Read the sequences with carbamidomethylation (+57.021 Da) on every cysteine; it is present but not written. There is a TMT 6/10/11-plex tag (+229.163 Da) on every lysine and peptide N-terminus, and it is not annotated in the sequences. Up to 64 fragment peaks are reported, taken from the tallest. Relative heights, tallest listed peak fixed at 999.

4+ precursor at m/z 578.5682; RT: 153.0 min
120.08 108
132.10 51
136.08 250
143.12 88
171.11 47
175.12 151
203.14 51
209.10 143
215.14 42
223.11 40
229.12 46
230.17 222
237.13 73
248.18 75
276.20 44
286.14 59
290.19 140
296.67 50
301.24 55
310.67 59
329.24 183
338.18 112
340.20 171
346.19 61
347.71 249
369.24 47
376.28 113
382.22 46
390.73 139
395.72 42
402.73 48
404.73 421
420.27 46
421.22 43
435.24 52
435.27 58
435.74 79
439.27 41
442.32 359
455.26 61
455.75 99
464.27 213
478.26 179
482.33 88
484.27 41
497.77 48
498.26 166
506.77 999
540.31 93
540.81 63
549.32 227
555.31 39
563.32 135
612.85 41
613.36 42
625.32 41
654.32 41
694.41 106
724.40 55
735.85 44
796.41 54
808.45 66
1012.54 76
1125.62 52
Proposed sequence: VIHDNFGIVEGLM(+15.99)TTVHAI
Est. probability: 0.90
Lower-ranked matches: none
Chemical formula: C101[13C]4H168N25[15N]O30S | Calculated mass: 2310.2245 Da | Mass error: +8.3 ppm | Backbone bonds with an ion: 14 of 18 | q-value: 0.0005 | Species: Homo sapiens | Precursor neutral mass: 2310.244 Da
Peaks accounted for:
120.08 108 imm. F
132.10 51 y1
136.08 250 none
143.12 88 internal GI-CO
171.11 47 internal GI
175.12 151 none
203.14 51 y2
209.10 143 internal HA
215.14 42 none
223.11 40 none
229.12 46 internal VE
230.17 222 tag ion
237.13 73 internal VH
248.18 75 none
276.20 44 none
286.14 59 internal VEG
290.19 140 b3^2+
296.67 50 none
301.24 55 a1
310.67 59 none
329.24 183 b1
338.18 112 internal TVH
340.20 171 y3
346.19 61 none
347.71 249 b4^2+
369.24 47 none
376.28 113 none
382.22 46 none
390.73 139 none
395.72 42 b5-H2O^2+
402.73 48 none
404.73 421 b5^2+
420.27 46 none
421.22 43 none
435.24 52 none
435.27 58 none
435.74 79 none
439.27 41 y4
442.32 359 b2
455.26 61 none
455.75 99 none
464.27 213 none
478.26 179 b6^2+
482.33 88 none
484.27 41 none
497.77 48 b7-H2O^2+
498.26 166 b7-NH3^2+
506.77 999 b7^2+
540.31 93 y5
540.81 63 none
549.32 227 none
555.31 39 none
563.32 135 b8^2+
612.85 41 b9^2+
613.36 42 b9^2+ 13C
625.32 41 none
654.32 41 none
694.41 106 b4
724.40 55 y7-CH4SO
735.85 44 none
796.41 54 none
808.45 66 b5
1012.54 76 b7
1125.62 52 b8

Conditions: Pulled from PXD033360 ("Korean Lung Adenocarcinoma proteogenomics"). The sample material stems from Homo sapiens. Experimental condition: material: lung tissue; clinical group: never-smoker lung adenocarcinoma without EGFR or ALK alteration; extract: tryptic peptides, high-pH reversed-phase fraction, global proteome; fraction: 9. Digestion: trypsin. Instrument and fragmentation method: Q Exactive, HCD.